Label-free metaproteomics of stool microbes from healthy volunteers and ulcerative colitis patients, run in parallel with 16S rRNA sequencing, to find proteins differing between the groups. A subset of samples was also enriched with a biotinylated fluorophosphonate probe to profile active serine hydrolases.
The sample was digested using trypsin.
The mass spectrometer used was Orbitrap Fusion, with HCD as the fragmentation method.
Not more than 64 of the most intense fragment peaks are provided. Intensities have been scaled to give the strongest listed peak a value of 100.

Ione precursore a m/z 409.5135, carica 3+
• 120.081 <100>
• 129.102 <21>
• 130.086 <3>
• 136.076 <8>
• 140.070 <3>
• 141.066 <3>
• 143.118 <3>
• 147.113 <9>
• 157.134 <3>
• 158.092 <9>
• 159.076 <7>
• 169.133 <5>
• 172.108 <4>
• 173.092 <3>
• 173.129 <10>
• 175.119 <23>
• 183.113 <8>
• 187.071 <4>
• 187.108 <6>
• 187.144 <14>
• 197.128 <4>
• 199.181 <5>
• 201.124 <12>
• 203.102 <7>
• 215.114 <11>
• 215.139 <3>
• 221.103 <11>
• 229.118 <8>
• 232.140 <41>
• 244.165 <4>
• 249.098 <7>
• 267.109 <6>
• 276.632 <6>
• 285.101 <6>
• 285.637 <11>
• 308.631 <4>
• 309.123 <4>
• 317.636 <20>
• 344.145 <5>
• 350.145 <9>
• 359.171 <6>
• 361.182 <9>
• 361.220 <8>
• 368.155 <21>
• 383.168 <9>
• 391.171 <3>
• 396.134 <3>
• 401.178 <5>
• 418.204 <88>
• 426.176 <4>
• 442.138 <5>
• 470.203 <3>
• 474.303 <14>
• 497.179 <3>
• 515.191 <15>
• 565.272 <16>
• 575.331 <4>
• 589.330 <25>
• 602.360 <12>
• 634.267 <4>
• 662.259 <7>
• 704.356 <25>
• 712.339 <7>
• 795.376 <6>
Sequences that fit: {"TEHM(+15.99)FFGADR": "99%"}
Modifications: oxidation on M4; Molecular formula: C53H75N15O17S; Monoisotopic mass: 1225.5186 Da; Precursor error: +0.1 ppm; Bonds covered: 6 of 9; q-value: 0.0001; Residues the ladder does not order: T1-H3, A8-D9
Explained peaks: 120.08 immonium F | 158.09 y1-NH3 | 159.08 internal-AD-CO | 175.12 y1 | 187.07 internal-AD | 203.10 a2 | 249.10 internal-EH-H2O | 267.11 internal-EH | 285.10 internal-HM(+15.99) | 350.15 b3-H2O | 361.18 y3 | 368.16 b3 | 401.18 y4-NH3 | 418.20 y4 | 497.18 b4-H2O | 515.19 b4 | 565.27 y5 | 634.27 a5 | 662.26 b5 | 712.34 y6 | 795.38 y7-CH4SO